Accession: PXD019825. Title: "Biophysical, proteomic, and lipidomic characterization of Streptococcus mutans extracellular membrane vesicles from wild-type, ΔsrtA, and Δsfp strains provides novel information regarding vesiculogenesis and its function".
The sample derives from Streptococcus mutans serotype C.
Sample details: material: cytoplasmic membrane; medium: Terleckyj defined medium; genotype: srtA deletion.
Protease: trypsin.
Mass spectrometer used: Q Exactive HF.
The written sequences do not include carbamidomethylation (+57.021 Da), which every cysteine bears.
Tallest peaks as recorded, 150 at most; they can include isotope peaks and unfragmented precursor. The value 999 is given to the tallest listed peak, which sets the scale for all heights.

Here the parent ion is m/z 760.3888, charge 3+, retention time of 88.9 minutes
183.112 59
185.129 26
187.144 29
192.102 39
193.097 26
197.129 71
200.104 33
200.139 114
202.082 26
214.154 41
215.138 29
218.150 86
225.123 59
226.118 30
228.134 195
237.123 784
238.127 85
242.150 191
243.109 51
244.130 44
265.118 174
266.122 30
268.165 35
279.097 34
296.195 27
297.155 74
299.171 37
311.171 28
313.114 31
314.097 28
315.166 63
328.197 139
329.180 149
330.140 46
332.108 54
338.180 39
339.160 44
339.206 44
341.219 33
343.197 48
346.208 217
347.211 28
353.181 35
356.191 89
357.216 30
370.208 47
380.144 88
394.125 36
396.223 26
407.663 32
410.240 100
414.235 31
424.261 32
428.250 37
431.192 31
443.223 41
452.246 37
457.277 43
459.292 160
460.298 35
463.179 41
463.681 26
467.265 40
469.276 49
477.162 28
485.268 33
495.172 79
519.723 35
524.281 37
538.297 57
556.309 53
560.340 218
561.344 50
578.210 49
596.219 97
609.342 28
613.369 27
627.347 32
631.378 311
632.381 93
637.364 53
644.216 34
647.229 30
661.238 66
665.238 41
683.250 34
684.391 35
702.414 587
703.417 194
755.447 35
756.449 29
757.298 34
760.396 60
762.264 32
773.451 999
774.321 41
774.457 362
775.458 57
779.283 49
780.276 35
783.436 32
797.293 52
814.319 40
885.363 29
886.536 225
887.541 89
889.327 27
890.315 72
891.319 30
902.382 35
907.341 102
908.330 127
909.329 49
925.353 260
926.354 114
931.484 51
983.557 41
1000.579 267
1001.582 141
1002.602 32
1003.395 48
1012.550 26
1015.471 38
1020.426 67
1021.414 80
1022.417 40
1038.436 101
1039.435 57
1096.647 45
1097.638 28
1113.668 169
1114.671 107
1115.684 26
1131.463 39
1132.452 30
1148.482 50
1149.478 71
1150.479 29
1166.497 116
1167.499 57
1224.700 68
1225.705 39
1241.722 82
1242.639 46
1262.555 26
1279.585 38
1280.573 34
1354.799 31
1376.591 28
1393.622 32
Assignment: TYDDTSNQLQLNIAAATIQAK (confidence 99%)
PTMs: none | Molecular formula: C97H159N27O36 | Theoretical neutral mass: 2278.1441 Da | Mass error: +0.2 ppm | Backbone bonds with an ion: 18 of 20 | Source protein: Glucosyltransferase-I (gtfB, P08987) | Taxon: Streptococcus mutans | Observed mass: 2278.145 Da | Order not fixed by the main ion series: T1-Y2, A20-K21
Interpreted peaks: 218.15 (y2); 346.21 (y3); 459.29 (y4); 560.34 (y5); 631.38 (y6); 702.41 (y7); 773.45 (y8); 886.54 (y9); 1000.58 (y10); 1113.67 (y11); 1241.72 (y12); 1354.80 (y13); 265.12 (b2); 380.14 (b3); 495.17 (b4); 596.22 (b5); 683.25 (b6); 797.29 (b7); 925.35 (b8); 1038.44 (b9); 1166.50 (b10); 1279.59 (b11); 1393.62 (b12); 200.14 (y2-H2O); 328.20 (y3-H2O); 329.18 (y3-NH3); 613.37 (y6-H2O); 343.20 (y7-NH3 2+); 755.45 (y8-H2O); 983.56 (y10-NH3); 1224.70 (y12-NH3); 477.16 (b4-H2O); 578.21 (b5-H2O); 665.24 (b6-H2O); 779.28 (b7-H2O); 907.34 (b8-H2O); 908.33 (b8-NH3); 1020.43 (b9-H2O); 1021.41 (b9-NH3); 1148.48 (b10-H2O); 1149.48 (b10-NH3); 1262.56 (b11-NH3); 1376.59 (b12-NH3); 237.12 (a2); 185.13 (int IA); 187.14 (int TI-CO); 197.13 (int TI-H2O); 200.10 (int QA); 202.08 (int SN); 214.15 (int QL-CO); 215.14 (int TI); 226.12 (int AAT-H2O); 228.13 (int LN); 242.15 (int QL); 243.11 (int NQ); 244.13 (int AAT); 279.10 (int YD); 299.17 (int NIA); 314.10 (int DDT-H2O); 315.17 (int AAAT); 330.14 (int SNQ); 332.11 (int DDT); 341.22 (int LNI); 356.19 (int NQL); 357.22 (int AATI); 370.21 (int QLQ); 394.13 (int YDD); 414.24 (int ATIQ); 443.22 (int SNQL); 469.28 (int LQLN); 238.13 (a2 13C); 266.12 (b2 13C); 347.21 (y3 13C); 460.30 (y4 13C); 561.34 (y5 13C); 632.38 (y6 13C); 703.42 (y7 13C); 756.45 (y8-H2O 13C); 774.46 (y8 13C); 775.46 (y8 13C2); 887.54 (y9 13C); 909.33 (b8-NH3 13C); 926.35 (b8 13C); 1001.58 (y10 13C); 1022.42 (b9-NH3 13C); 1039.44 (b9 13C); 1114.67 (y11 13C); 1115.68 (y11 13C2); 1150.48 (b10-NH3 13C); 1167.50 (b10 13C); 1225.71 (y12-NH3 13C)